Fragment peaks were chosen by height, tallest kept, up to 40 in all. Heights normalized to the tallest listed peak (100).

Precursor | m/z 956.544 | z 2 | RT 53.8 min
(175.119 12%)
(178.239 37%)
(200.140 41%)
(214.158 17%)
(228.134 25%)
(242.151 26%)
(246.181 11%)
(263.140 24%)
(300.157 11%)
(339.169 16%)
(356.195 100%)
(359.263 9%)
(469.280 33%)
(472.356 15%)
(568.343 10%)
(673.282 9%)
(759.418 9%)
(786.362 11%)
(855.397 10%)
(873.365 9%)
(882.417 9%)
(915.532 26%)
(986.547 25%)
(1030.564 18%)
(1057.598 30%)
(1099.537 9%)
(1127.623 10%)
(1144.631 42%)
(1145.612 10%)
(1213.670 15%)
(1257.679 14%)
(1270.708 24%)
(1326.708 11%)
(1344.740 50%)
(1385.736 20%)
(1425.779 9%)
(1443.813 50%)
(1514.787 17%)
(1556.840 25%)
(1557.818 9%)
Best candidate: NLQIVSINSENDLLIVK - 99%
Calculated monoisotopic mass: 1911.0677 Da
Intensity explained: 56%
Backbone bonds with an ion: 9 of 16
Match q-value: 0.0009
Order not fixed by the main ion series: N1-L2, S6-I7, S9-L13, V16-K17
Peaks accounted for:
200.140	a2+
214.158	int. LQ-CO
228.134	b2+
242.151	int. LQ
246.181	y2+
339.169	b3-NH3+
356.195	b3+
359.263	y3+
469.280	b4+
472.356	y4+
568.343	b5+
1030.564	y9+
1144.631	y10+
1326.708	y12-H2O+
1344.740	y12+
1425.779	y13-H2O+
1443.813	y13+

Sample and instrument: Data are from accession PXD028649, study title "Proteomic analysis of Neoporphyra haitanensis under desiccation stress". Organism(s): Pyropia haitanensis. The sample: material: thalli; treatment: hydrated (control). Protease used: trypsin. Measured on Orbitrap Fusion Lumos (HCD).